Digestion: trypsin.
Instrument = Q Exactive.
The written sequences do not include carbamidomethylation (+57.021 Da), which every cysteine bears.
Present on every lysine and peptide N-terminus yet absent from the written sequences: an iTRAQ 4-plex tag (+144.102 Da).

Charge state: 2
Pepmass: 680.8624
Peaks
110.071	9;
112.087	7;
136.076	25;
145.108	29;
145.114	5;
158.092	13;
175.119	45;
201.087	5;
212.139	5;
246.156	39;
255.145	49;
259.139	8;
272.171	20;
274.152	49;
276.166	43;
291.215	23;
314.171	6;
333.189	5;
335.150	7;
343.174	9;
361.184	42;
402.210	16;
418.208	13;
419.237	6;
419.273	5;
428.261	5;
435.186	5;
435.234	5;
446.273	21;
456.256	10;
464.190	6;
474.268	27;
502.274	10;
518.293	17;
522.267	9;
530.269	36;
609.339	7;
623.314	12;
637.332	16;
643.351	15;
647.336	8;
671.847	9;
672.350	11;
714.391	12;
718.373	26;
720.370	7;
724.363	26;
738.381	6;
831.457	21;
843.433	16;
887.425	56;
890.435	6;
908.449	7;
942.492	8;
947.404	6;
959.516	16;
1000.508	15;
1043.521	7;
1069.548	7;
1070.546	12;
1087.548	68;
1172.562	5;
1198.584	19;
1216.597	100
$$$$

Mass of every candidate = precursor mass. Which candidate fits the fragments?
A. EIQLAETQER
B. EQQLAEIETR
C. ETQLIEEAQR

It's B: EQQLAEIETR. Series b and y, matched ions: 2 for A, 13 for B and 2 for C.

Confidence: 0.99
Fragment ions:
imm R-NH3	112.087
intact tag	145.108
y1-NH3	158.092
y1	175.119
a1	246.156
y2-NH3	259.139
b1	274.152
y2	276.166
internal-LAE	314.171
b2	402.210
a3	502.274
y4	518.293
b3	530.269
b4	643.351
y5	647.336
precursor-NH3 2+	672.350
b5	714.391
y6	718.373
y7	831.457
b6	843.433
y8-NH3	942.492
y8	959.516
y9-NH3	1070.546